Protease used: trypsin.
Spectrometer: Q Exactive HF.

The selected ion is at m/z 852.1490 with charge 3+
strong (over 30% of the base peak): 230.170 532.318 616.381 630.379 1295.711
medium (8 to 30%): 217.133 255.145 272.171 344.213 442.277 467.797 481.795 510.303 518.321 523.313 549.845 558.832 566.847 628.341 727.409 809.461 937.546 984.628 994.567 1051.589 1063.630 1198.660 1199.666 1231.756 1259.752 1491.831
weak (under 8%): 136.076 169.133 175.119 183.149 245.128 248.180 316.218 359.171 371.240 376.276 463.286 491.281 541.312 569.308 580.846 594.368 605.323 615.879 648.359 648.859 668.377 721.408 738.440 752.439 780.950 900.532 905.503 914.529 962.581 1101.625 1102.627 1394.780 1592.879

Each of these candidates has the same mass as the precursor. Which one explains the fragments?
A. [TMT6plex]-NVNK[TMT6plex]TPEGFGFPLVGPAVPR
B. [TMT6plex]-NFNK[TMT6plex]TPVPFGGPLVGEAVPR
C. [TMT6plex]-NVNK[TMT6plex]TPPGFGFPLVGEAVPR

B, that is, [TMT6plex]-NFNK[TMT6plex]TPVPFGGPLVGEAVPR.

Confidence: firm, 99%
Marked peaks: 175.119 = y(1); 217.133 = int. PF-CO; 230.170 = whole tag; 245.128 = int. PF; 255.145 = y(2)-NH3; 272.171 = y(2); 316.218 = a(1); 344.213 = b(1); 359.171 = int. PFGG; 371.240 = y(3); 442.277 = y(4); 463.286 = a(2); 481.795 = b(4)^2+; 491.281 = b(2); 523.313 = b(5)-H2O^2+; 532.318 = b(5)^2+; 569.308 = int. PFGGPL; 580.846 = b(6)^2+; 605.323 = b(3); 628.341 = y(6); 630.379 = b(7)^2+; 648.359 = y(13)^2+; 648.859 = y(13)^2+ isotope; 727.409 = y(7); 752.439 = b(9)^2+; 780.950 = b(10)^2+; 809.461 = b(11)^2+; 914.529 = b(13)^2+; 937.546 = y(9); 962.581 = b(4); 994.567 = y(10); 1051.589 = y(11); 1063.630 = b(5); 1198.660 = y(12); 1199.666 = y(12) isotope; 1231.756 = a(7); 1259.752 = b(7); 1295.711 = y(13); 1394.780 = y(14); 1491.831 = y(15); 1592.879 = y(16)